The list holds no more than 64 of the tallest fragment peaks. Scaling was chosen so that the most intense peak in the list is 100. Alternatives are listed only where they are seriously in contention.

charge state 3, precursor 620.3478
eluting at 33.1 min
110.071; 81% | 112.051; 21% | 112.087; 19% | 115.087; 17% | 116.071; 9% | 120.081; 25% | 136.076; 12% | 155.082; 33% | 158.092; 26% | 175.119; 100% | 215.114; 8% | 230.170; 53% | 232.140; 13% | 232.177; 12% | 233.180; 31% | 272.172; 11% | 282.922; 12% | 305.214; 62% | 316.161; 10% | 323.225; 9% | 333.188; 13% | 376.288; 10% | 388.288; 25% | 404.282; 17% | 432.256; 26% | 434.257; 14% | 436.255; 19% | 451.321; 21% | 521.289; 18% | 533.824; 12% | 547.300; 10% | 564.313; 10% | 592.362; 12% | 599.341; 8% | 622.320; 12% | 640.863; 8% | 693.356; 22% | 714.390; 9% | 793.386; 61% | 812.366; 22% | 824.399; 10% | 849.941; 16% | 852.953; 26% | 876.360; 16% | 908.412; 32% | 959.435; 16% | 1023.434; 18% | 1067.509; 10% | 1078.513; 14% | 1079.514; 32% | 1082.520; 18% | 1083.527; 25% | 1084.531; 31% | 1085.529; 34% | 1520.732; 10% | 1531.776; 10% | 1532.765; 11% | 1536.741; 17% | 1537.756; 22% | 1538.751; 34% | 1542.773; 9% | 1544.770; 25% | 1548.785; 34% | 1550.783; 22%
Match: (tmtpro)-VK(tmtpro)DDMTEVTGR
Confidence in the match: 99%
Modified residues: a TMTpro tag on the N-terminus and a TMTpro tag on K2
Formula: C66[13C]14H137N17[15N]4O26S
Explained intensity: 32%
Protein match: Protein argonaute-1 (AGO1, Q9UL18)
Precursor neutral mass: 1858.022 Da
Order not fixed by the main ion series: T6-E7
Labelled peaks: imm(R-NH3) 112.087 | y(1)-NH3 158.092 | y(1) 175.119 | y(2)-NH3 215.114 | y(2) 232.140 | cleaved tag 305.214 | y(3)-NH3 316.161 | y(3) 333.188 | a(1) 376.288 | b(1) 404.282 | y(4) 432.256 | b(4)++ 533.824 | b(5)++ 599.341 | b(6)-H2O++ 640.863 | b(7)++ 714.390 | y(7) 793.386 | y(8) 908.412 | y(9) 1023.434

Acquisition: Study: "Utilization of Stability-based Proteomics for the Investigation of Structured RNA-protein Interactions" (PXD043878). Source species: Homo sapiens. Conditions of this sample: strain: LNCaP; material: nuclear lysate. The proteins had been digested by trypsin. Instrument: Orbitrap Exploris 480; fragmentation: HCD.